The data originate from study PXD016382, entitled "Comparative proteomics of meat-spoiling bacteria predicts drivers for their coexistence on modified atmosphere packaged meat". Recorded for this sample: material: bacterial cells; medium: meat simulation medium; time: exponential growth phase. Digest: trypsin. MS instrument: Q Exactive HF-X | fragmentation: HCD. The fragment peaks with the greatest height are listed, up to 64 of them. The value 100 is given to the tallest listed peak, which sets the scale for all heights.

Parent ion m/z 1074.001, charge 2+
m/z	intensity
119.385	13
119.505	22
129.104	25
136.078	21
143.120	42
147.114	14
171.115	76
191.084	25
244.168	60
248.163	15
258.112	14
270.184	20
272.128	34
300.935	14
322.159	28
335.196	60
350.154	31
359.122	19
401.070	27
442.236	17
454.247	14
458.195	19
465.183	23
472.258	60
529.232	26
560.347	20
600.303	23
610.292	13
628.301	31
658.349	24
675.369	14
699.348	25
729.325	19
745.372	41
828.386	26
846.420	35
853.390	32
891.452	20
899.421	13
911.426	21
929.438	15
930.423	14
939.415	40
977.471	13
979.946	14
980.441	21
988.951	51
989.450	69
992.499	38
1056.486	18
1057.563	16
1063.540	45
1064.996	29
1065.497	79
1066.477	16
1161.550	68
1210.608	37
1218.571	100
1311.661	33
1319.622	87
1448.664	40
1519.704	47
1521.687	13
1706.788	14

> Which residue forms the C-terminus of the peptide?
Residue: lysine (K).

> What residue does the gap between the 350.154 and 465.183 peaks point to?
Spacing 115.029 -> aspartate (D), residue mass 115.027.

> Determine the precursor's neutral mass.
Multiplying (m/z − 1.00728) by 2 gives a neutral mass of 2145.987 Da.

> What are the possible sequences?
YWDENQTFATTDDTSKPK, firm, 99%

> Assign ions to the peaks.
244.17 → y2
1063.54 → y10
992.50 → y9
1210.61 → y11
1311.66 → y12
350.15 → b2
1065.00 → parent-H2O^2
322.16 → a2
129.10 → y1-H2O
658.35 → y6-NH3
465.18 → b3
136.08 → Imm-Y
560.35 → y5
891.45 → y8
359.12 → int(DEN)
675.37 → y6
147.11 → y1
899.42 → y16^2